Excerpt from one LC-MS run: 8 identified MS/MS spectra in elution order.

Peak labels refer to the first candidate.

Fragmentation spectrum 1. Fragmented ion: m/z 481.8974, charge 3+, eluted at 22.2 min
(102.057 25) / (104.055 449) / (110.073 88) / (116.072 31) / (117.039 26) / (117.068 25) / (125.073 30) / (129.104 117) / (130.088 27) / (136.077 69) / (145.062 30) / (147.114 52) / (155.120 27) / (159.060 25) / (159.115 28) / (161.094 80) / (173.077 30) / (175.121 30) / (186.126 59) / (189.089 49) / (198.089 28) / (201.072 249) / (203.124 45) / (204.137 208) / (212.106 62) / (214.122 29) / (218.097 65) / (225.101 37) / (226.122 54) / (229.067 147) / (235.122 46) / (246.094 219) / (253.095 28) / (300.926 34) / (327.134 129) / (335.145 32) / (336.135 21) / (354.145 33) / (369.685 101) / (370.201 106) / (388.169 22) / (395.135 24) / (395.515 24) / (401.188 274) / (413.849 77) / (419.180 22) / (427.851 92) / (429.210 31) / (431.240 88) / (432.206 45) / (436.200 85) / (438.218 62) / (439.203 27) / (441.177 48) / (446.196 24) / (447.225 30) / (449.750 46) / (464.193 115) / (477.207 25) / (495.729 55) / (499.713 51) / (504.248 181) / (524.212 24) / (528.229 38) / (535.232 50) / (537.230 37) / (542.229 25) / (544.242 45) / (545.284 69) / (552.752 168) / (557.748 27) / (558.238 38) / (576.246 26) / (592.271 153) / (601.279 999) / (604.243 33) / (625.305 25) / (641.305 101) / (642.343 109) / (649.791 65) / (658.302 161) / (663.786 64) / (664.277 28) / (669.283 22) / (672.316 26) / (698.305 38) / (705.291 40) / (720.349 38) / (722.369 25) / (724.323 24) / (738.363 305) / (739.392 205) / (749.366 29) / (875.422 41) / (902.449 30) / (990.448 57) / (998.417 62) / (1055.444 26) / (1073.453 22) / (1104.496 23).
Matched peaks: y7 = 739.392, y6 = 642.343, y7^2+ = 370.201, y4 = 431.240, imm(H) = 110.073, a2 = 161.094, imm(Y) = 136.077, y5 = 545.284, b2 = 189.089, b6 = 705.291, y8 = 902.449, y1 = 175.121, imm(E) = 102.057, y6-NH3 = 625.305, y7-NH3 = 722.369, b5 = 542.229, b5-H2O = 524.212
Best hit: TSESHYPPNGAQR, probability 0.90
Mods: none
Monoisotopic mass: 1442.6539 Da
Precursor mass error: +11.4 ppm
Backbone bonds with an ion: 7 of 12
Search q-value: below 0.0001
Taxon: Leuconostoc gelidum
Order taken from the database: T1-S2, E3-H5, G10-Q12

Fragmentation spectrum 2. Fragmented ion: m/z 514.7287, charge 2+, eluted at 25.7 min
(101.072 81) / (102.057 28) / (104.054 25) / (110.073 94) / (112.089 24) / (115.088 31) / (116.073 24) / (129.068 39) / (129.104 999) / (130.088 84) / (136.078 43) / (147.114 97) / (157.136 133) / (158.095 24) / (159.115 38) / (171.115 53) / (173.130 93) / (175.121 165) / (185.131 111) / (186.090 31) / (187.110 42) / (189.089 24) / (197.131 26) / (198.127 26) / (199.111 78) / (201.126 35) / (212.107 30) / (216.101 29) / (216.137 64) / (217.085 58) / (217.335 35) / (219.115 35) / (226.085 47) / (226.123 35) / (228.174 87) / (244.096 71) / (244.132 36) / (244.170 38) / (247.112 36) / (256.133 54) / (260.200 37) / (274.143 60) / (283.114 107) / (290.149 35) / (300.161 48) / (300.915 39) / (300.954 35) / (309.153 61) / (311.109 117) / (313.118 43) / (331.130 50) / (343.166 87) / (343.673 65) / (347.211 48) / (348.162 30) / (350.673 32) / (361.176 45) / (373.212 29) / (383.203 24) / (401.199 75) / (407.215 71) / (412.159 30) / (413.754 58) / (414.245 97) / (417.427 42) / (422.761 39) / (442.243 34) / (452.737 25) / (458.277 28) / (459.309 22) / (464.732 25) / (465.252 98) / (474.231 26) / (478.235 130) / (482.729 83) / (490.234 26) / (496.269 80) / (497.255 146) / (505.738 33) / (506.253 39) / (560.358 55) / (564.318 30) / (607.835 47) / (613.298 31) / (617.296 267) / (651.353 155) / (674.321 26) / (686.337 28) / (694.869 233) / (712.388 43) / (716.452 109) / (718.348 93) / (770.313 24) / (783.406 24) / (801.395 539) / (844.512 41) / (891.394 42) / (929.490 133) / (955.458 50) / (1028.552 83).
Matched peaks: y5 = 617.296, y1 = 175.121, b2 = 311.109, a2 = 283.114, y6 = 718.348, p-CH4SO^2+ = 482.729, y5^2+ = 309.153, imm(Y) = 136.078, b2-CH4SO = 247.112, y2 = 290.149, y6-H2O^2+ = 350.673, b3-CH4SO = 348.162, b3 = 412.159, imm(E) = 102.057, imm(M) = 104.054, y1-NH3 = 158.095, imm(R-NH3) = 112.089
Best hit: M[Oxidation]YTPTEDR, probability 0.90
Mods: oxidation on M1
Monoisotopic mass: 1027.4281 Da
Precursor mass error: +14.4 ppm
Backbone bonds with an ion: 4 of 7
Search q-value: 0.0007
Order taken from the database: M1-Y2, P4-E6
Probably co-isolated: LAQGVTGVKR/2 at m/z 514.82, with b2 = 185.131, y4 = 459.309, y5 = 560.358, y7 = 716.452, y8 = 844.512

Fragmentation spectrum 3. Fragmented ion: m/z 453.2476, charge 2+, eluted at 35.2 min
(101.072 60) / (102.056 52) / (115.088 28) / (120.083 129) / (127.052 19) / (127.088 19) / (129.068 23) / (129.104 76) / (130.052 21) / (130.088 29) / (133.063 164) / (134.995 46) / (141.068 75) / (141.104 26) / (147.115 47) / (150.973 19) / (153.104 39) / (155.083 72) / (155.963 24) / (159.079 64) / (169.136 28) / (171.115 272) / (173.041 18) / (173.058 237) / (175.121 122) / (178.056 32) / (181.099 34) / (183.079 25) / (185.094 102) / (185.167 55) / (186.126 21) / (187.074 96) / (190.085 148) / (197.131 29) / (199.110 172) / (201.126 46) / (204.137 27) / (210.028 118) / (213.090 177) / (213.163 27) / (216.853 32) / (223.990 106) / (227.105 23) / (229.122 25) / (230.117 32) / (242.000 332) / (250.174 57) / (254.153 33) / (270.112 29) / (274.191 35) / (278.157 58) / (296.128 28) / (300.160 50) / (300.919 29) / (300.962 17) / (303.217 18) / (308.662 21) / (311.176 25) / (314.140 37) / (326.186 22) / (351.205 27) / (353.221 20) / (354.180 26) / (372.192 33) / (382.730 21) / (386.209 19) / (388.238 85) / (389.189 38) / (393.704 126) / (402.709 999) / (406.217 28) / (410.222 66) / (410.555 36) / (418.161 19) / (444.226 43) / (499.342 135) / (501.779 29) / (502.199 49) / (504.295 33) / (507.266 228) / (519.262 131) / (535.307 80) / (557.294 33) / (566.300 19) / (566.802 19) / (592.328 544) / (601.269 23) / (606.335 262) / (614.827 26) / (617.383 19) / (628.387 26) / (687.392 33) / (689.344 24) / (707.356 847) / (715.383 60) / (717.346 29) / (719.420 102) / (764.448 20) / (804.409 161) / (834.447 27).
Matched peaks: y5 = 606.335, y4 = 507.266, y6 = 719.420, b2 = 187.074, y1-H2O = 129.104, a2 = 159.079, imm(Q) = 101.072, y2 = 278.157, b3 = 300.160, y1 = 147.115, y3-NH3 = 389.189, y1-NH3 = 130.088, y3 = 406.217, y6-H2O^2+ = 351.205, y7 = 834.447
Best hit: ADIVTQMK, probability 0.90
Mods: none
Monoisotopic mass: 904.4688 Da
Precursor mass error: +13.1 ppm
Backbone bonds with an ion: 7 of 7
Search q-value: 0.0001
Order taken from the database: none
Probably co-isolated: TPDGFNVR/2 at m/z 453.23, with y1 = 175.121, b2 = 199.110, y2 = 274.191, b3 = 314.140, y3 = 388.238, y4 = 535.307, y5 = 592.328, y6 = 707.356, y7 = 804.409

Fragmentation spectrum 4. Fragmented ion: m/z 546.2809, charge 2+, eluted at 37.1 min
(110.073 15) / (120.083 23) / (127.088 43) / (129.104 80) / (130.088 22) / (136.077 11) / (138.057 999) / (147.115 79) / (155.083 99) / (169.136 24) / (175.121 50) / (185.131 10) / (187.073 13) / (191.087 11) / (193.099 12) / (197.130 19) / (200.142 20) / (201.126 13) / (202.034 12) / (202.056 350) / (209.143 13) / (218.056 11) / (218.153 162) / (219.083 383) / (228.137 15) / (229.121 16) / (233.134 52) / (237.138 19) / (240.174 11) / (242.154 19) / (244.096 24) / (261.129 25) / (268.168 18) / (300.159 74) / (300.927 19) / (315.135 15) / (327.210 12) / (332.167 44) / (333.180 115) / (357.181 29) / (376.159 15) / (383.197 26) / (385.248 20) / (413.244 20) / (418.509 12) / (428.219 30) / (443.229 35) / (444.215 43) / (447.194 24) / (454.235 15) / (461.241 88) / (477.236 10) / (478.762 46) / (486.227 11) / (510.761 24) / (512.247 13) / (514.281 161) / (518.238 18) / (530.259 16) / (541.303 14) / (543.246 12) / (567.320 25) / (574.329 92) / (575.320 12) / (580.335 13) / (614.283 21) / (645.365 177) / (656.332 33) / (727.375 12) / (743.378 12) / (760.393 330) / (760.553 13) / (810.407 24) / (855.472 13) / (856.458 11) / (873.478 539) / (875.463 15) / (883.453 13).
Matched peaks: y8 = 873.478, b2 = 219.083, y7 = 760.393, y6 = 645.365, y2 = 218.153, p-CH4SO^2+ = 514.281, y3 = 333.180, b2-CH4SO = 155.083, y5 = 574.329, y4 = 461.241, y1-H2O = 129.104, y1 = 147.115, internal LDA = 300.159, internal M[Oxidation]L-CO = 233.134, y9-CH4SO^2+ = 478.762, b3 = 332.167, y4-NH3 = 444.215, y4-H2O = 443.229, internal DALQ = 428.219, internal LQD = 357.181, b4-CH4SO = 383.197, b6-CH4SO = 567.320, internal M[Oxidation]L = 261.129, b4 = 447.194, b8-CH4SO = 810.407, y9^2+ = 510.761, internal QD = 244.096, y1-NH3 = 130.088, y2-H2O = 200.142, internal LDAL = 413.244, internal LQ = 242.154, b5 = 518.238, b3-CH4SO = 268.168, internal LD = 229.121, b5-CH4SO = 454.235, internal QDA = 315.135, internal M[Oxidation]LD = 376.159, y2-NH3 = 201.126, internal DA = 187.073, y8-H2O = 855.472, a2 = 191.087, y8-NH3 = 856.458, internal AL = 185.131
Best hit: AM[Oxidation]LDALQDAK, probability 0.99
Mods: oxidation on M2
Monoisotopic mass: 1090.5329 Da
Precursor mass error: +13.2 ppm
Backbone bonds with an ion: 9 of 9
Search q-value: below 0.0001
Taxon: Leuconostoc gelidum
Order taken from the database: none

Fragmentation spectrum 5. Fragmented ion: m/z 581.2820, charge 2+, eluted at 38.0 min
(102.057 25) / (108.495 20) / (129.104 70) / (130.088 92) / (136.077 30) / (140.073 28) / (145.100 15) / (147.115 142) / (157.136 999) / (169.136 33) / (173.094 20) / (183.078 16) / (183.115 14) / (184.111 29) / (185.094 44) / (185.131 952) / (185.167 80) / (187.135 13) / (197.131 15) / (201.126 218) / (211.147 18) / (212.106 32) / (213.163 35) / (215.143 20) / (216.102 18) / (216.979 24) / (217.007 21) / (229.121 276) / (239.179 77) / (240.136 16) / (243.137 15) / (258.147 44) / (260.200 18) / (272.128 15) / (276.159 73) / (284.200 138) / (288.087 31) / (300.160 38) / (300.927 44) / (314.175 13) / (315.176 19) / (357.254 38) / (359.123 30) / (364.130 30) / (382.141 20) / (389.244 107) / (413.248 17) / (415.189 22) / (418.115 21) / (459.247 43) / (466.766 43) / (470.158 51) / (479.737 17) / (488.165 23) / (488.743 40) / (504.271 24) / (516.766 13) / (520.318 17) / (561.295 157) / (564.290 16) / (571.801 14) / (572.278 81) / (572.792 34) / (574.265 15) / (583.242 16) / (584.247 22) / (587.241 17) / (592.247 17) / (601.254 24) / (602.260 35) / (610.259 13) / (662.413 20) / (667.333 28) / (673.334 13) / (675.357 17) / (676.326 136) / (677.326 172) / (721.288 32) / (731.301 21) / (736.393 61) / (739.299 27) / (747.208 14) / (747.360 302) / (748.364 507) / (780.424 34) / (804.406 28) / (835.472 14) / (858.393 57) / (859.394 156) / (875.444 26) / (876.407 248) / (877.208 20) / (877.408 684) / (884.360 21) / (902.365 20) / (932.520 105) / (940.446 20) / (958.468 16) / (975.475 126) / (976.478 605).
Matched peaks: y1 = 147.115, y1-NH3 = 130.088, p-H2O^2+ = 572.278, y1-H2O = 129.104, y7^2+ = 459.247, y6 = 780.424, b6-H2O = 721.288, b3-H2O = 364.130, imm(Y) = 136.077, y5 = 667.333, b6 = 739.299, a1 = 102.057, b7-H2O = 884.360, b3 = 382.141, b7 = 902.365, y2 = 260.200, b5-H2O = 592.247, b5 = 610.259
Best hit: EDHLDEYIK, probability 0.90
Mods: none
Monoisotopic mass: 1160.5350 Da
Precursor mass error: +12.5 ppm
Backbone bonds with an ion: 7 of 8
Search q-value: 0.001
Order taken from the database: E1-D2

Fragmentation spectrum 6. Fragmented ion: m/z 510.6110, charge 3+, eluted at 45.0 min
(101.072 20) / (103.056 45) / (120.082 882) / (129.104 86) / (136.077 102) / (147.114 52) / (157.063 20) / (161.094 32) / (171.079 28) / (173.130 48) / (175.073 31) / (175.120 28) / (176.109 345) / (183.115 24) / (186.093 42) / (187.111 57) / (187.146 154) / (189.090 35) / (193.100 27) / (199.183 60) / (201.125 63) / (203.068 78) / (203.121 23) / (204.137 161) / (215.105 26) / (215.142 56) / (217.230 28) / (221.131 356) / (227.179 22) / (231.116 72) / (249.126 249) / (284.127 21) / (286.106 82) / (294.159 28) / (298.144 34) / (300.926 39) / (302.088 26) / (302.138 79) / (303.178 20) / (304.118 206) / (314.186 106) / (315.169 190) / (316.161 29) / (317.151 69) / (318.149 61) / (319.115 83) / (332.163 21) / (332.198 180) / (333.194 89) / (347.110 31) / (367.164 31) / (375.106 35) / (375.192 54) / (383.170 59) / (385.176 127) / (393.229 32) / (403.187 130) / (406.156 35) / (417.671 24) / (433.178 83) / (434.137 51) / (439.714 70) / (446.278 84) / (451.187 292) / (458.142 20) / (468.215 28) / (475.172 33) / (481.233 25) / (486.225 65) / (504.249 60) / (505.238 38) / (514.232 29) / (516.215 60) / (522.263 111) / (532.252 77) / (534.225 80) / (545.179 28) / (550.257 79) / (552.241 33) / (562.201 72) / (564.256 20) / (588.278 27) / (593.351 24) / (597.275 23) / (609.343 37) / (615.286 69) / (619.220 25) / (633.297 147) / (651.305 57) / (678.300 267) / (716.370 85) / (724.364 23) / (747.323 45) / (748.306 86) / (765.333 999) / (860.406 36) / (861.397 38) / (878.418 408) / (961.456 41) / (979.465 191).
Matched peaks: imm(Y) = 136.077, y3 = 333.194, a2 = 129.104, y4 = 446.278, y5 = 609.343, b4 = 393.229, y3-NH3 = 316.161, y1 = 175.120, b3 = 294.159, b6 = 593.351, y6 = 724.364
Best hit: GVHVVTVNDYLSAR, probability 0.90
Mods: none
Monoisotopic mass: 1528.7998 Da
Precursor mass error: +7.4 ppm
Backbone bonds with an ion: 8 of 13
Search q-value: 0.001
Order taken from the database: G1-H3, V5-T6, V7-N8, S12-A13

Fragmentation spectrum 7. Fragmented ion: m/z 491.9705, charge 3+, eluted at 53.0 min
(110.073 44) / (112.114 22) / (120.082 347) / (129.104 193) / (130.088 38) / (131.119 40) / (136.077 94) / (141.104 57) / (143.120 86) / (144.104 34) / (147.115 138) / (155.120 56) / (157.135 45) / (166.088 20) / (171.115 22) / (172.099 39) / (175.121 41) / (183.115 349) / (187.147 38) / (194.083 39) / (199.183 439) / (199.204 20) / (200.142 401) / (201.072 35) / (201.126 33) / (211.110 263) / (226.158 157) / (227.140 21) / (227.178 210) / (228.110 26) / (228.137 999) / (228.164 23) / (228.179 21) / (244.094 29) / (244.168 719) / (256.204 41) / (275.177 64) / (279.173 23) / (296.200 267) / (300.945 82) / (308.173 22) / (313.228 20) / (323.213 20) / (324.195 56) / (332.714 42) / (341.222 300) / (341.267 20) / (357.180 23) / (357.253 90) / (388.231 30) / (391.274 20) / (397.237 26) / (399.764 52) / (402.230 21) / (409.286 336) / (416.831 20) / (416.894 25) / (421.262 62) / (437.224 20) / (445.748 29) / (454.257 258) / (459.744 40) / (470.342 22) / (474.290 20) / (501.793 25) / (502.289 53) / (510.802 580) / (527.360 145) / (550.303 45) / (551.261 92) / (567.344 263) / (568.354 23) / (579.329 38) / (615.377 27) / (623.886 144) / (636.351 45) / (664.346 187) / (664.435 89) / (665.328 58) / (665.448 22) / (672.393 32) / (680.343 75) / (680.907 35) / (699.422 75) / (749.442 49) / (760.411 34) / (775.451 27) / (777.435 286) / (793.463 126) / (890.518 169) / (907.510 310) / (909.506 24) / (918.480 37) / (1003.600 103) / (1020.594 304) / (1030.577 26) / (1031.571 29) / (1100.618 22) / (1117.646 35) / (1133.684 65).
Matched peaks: b2 = 228.137, y2 = 244.168, y9^2+ = 510.802, internal LI-CO = 199.183, a2 = 200.142, y8 = 907.510, y9 = 1020.594, b3 = 341.222, b2-NH3 = 211.110, y10^2+ = 567.344, y8^2+ = 454.257, internal LI = 227.178, y1-H2O = 129.104, y2-H2O = 226.158, y5 = 527.360, y11^2+ = 623.886, y1 = 147.115, y7 = 793.463, y3 = 357.253, internal GL-CO = 143.120, y10 = 1133.684, internal HGLL = 421.262, b3-NH3 = 324.195, y9-NH3^2+ = 502.289, imm(H) = 110.073, y6^2+ = 332.714, y1-NH3 = 130.088, y12^2+ = 680.907, b10 = 1117.646, y12-NH3^2+ = 672.393, y7-H2O^2+ = 388.231, internal NE = 244.094, y8-NH3^2+ = 445.748, y11-NH3^2+ = 615.377, y7-H2O = 775.451, y7^2+ = 397.237, y9-H2O^2+ = 501.793, internal INE = 357.180, b10-NH3 = 1100.618, y4 = 470.342, internal HGL = 308.173, internal GL = 171.115, y2-NH3 = 227.140, b3-H2O = 323.213, a3 = 313.228
Best hit: LNLIINEHGLLPK, probability 0.99
Mods: none
Monoisotopic mass: 1472.8715 Da
Precursor mass error: +12.3 ppm
Backbone bonds with an ion: 12 of 12
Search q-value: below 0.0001
Order taken from the database: none

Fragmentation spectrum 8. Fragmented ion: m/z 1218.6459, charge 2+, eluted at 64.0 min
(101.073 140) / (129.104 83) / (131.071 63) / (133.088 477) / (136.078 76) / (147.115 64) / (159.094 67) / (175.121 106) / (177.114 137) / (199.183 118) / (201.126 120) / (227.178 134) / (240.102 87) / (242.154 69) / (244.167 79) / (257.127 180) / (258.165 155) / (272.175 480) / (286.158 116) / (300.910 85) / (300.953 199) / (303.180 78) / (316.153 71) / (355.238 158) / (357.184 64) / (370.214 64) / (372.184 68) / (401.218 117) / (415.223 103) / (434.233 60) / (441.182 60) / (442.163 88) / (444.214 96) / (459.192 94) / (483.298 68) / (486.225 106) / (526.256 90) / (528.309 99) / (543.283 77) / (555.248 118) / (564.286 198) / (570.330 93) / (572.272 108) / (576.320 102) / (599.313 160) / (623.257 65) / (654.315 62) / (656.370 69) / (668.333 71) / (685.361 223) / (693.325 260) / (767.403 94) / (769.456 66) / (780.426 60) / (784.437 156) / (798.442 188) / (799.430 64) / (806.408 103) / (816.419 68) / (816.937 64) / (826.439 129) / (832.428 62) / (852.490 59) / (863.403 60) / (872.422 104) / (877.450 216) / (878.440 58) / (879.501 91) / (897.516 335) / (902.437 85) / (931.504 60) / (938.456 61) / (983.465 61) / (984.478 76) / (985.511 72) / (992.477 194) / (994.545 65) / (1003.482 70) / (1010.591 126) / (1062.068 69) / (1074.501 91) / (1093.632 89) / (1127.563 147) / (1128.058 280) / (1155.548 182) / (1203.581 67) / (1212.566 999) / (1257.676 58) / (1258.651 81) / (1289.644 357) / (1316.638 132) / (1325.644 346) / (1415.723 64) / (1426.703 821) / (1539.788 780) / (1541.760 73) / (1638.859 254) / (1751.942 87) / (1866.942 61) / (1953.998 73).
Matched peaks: y10 = 1212.566, y12 = 1426.703, y13 = 1539.788, y2 = 272.175, y11 = 1325.644, b8 = 897.516, y5 = 693.325, y14 = 1638.859, b6 = 685.361, y7 = 877.450, y4 = 564.286, y8 = 992.477, b7 = 798.442, y9 = 1155.548, internal QQ = 257.127, b3 = 355.238, imm(Q) = 101.073, b2 = 227.178, b9 = 1010.591, a2 = 199.183, y3 = 401.218, y1 = 175.121, y6 = 806.408, internal SDLV = 415.223, internal QSDL = 444.214, internal QQSD = 459.192, b5 = 570.330, b8-H2O = 879.501, b10-H2O = 1093.632, y15 = 1751.942, imm(Y) = 136.078, y17 = 1953.998, b6-NH3 = 668.333, internal SDL = 316.153, internal LQ = 242.154, b4 = 483.298, internal LQQ = 370.214, b7-H2O = 780.426
Best hit: LLQQSDLVITLGYDAIEYEPR, probability 0.90
Mods: none
Monoisotopic mass: 2435.2584 Da
Precursor mass error: +7.7 ppm
Backbone bonds with an ion: 19 of 20
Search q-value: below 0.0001
Order taken from the database: none

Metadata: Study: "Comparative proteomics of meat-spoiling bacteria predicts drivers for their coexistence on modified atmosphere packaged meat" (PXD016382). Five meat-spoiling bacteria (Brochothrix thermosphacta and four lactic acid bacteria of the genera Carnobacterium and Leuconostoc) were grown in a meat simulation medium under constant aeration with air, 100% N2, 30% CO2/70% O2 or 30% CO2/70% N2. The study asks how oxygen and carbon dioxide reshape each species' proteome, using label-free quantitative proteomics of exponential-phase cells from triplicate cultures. The sample: material: bacterial cells; medium: meat simulation medium; time: exponential growth phase. Protein cleavage by trypsin. Spectra were recorded on Q Exactive HF-X using HCD fragmentation.